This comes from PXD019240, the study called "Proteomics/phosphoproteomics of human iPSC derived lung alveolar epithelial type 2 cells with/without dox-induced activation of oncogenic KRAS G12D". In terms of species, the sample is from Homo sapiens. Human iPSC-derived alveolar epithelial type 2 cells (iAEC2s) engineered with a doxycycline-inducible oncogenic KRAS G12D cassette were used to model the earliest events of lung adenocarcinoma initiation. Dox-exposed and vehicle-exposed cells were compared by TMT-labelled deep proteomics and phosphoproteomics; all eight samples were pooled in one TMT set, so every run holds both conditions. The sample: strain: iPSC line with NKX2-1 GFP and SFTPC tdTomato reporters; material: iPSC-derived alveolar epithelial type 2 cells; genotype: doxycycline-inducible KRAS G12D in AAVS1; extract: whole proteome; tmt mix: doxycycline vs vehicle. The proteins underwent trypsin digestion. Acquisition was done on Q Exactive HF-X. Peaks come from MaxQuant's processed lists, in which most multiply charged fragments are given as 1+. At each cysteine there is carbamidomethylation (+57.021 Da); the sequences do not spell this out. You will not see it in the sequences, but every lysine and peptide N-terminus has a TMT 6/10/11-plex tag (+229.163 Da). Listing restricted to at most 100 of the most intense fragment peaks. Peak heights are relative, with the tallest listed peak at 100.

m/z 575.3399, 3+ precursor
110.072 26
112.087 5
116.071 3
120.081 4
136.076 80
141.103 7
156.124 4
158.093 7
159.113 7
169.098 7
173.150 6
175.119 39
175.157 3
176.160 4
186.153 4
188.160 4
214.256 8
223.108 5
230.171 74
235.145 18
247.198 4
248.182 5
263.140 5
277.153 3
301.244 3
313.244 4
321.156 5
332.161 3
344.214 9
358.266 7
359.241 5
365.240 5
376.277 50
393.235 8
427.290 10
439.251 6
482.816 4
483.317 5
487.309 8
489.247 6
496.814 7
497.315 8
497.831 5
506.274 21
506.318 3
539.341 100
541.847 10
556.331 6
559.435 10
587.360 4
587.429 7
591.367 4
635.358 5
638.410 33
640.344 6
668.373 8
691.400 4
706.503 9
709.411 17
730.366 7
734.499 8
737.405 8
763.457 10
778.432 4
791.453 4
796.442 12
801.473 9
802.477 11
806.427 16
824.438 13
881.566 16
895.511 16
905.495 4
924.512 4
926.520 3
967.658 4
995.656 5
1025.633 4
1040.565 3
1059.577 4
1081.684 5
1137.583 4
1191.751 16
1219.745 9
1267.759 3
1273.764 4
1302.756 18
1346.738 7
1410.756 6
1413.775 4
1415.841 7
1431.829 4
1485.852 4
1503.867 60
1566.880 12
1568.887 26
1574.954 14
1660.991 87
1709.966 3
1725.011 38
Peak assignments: {"imm. H": 110.072, "imm. R-NH3": 112.087, "imm. F": 120.081, "imm. Y": 136.076, "y1-NH3": 158.093, "y1": 175.119, "whole tag": 230.171, "y2-NH3": 321.156, "int. PAY": 332.161, "b2-NH3^2+": 359.241, "y4-NH3": 489.247, "b4^2+": 497.831, "y4": 506.274, "a1": 559.435, "b1": 587.429, "a2": 706.503, "y6": 730.366, "b2": 734.499, "b3": 881.566, "b5": 1081.684, "y9": 1137.583}
ID: KFFLSHPAYR
Conf.: firm, 99%
Molecular formula: C78[13C]8H128N18[15N]2O17
Theoretical neutral mass: 1722.9975 Da
Share of listed intensity explained: 28%
Neutral mass: 1722.998 Da